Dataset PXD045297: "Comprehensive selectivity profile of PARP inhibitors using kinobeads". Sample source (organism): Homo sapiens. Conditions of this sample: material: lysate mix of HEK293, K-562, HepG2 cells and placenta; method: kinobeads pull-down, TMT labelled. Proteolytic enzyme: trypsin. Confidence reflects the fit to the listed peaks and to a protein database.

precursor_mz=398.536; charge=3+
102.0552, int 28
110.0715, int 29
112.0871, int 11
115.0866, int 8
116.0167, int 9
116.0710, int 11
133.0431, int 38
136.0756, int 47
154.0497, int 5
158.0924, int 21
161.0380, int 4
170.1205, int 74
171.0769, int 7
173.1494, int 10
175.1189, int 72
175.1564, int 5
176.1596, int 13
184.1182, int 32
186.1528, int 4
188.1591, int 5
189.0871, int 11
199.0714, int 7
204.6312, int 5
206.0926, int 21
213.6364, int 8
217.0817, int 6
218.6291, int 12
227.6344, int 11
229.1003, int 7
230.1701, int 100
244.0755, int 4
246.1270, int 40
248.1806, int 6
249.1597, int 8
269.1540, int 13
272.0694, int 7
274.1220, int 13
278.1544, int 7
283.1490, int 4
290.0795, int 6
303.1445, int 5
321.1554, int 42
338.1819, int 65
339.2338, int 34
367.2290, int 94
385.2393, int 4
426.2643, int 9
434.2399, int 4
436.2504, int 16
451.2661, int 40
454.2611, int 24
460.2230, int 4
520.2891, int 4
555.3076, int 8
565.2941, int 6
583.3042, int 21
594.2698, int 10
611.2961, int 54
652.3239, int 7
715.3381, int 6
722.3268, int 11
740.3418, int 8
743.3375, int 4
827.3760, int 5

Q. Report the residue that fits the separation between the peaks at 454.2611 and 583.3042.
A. They sit 129.0431 apart, and that matches glutamate (E) (residue mass 129.0426).

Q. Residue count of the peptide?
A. It has 7 residues.

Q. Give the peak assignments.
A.
175.1189 → y1 +R
338.1819 → y2 +Y
451.2661 → y3 +I
611.2961 → y4 +C(cam)
740.3418 → y5 +E
827.3760 → y6 +S
367.2290 → b1 +(tmt)-H
184.1182 → b1++
454.2611 → b2 +S
227.6344 → b2++
583.3042 → b3 +E
743.3375 → b4 +C(cam)
158.0924 → y1-NH3
321.1554 → y2-NH3
434.2399 → y3-NH3
594.2698 → y4-NH3
722.3268 → y5-H2O
436.2504 → b2-H2O
218.6291 → b2-H2O++
565.2941 → b3-H2O
283.1490 → b3-H2O++
339.2338 → a1
426.2643 → a2
555.3076 → a3
715.3381 → a4
189.0871 → internal-SE-CO
199.0714 → internal-SE-H2O
217.0817 → internal-SE
246.1270 → internal-C(cam)I-CO
272.0694 → internal-EC(cam)-H2O
274.1220 → internal-C(cam)I
290.0795 → internal-EC(cam)
102.0552 → imm(E)
110.0715 → imm(H)
112.0871 → imm(R-NH3)
133.0431 → imm(C(cam))
136.0756 → imm(Y)
230.1701 → whole tag

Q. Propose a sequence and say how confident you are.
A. (tmt)-HSEC(cam)IYR, probability 99%

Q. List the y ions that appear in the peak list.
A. y1, y2, y3, y4, y5 and y6.

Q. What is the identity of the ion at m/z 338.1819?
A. m/z 338.1819 represents y2, namely the last 2 residues (YR), charge 1+.